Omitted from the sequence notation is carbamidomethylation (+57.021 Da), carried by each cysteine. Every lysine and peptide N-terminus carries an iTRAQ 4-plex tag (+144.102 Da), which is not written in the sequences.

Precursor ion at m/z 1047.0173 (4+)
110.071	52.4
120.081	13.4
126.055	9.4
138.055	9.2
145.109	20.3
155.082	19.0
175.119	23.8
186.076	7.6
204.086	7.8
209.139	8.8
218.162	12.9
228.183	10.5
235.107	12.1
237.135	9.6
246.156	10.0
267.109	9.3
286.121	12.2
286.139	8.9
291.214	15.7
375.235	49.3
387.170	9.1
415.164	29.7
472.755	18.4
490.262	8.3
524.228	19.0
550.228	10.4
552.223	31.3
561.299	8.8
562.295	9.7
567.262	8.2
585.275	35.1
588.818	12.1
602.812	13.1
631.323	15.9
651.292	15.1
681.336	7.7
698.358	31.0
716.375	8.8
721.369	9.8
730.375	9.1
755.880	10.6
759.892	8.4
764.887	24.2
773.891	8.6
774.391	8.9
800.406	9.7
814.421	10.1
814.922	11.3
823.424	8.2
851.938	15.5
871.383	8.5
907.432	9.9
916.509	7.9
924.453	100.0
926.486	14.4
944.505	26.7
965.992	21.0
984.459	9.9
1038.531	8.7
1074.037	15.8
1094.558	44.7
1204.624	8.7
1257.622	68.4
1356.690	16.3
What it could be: {"THSDSKPYGPTSVGLDFSLPGMEHVYGIPEHADSLR": "99%"}
Molecular formula: C180[13C]6H282N48[15N]2O58S
Monoisotopic mass: 4184.0517 Da
Precursor mass error: -2.8 ppm
Matched intensity: 85%
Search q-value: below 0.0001
Organism: Mus musculus
Order not shown by the fragments: H2-D4, S5-K6, P7-Y8, P10-T11, L15-D16, F17-H24, G27-I28, P29-E30, S34-L35
Fragment assignments: imm. H at 110.071; imm. F at 120.081; tag ion at 145.109; int GP at 155.082; y(1) at 175.119; int HV-28 at 209.139; a(1) at 218.162; int FS at 235.107; int HV at 237.135; b(1) at 246.156; int EH at 267.109; int PGM at 286.121; int PTS at 286.139; y(3) at 375.235; int PGME at 415.164; b(6)^2+ at 472.755; y(4) at 490.262; int PEHAD at 550.228; int PGMEH at 552.223; y(5) at 561.299; int SDSK at 562.295; b(4)-18 at 567.262; b(4) at 585.275; b(8)^2+ at 602.812; b(9)^2+ at 631.323; int PGMEHV at 651.292; y(6)-17 at 681.336; y(6) at 698.358; b(11)-18^2+ at 721.369; b(11)^2+ at 730.375; b(12)-18^2+ at 764.887; b(12)^2+ at 773.891; b(12)^2+ 13C at 774.391; b(13)-18^2+ at 814.421; b(13)-18^2+ 13C at 814.922; b(13)^2+ at 823.424; b(14)^2+ at 851.938; y(8)-17 at 907.432; a(6) at 916.509; y(8) at 924.453; b(6)-18 at 926.486; b(6) at 944.505; b(16)^2+ at 965.992; b(18)-18^2+ at 1074.037; y(10) at 1094.558; b(8) at 1204.624; y(11) at 1257.622; y(12) at 1356.690

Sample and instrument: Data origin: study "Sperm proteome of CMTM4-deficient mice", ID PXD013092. The sample was sourced from Mus musculus. Sample conditions: material: sperm; itraq mix: Cmtm4 knockout and wild type. Peptides were produced with trypsin as the protease. Data were collected on Q Exactive.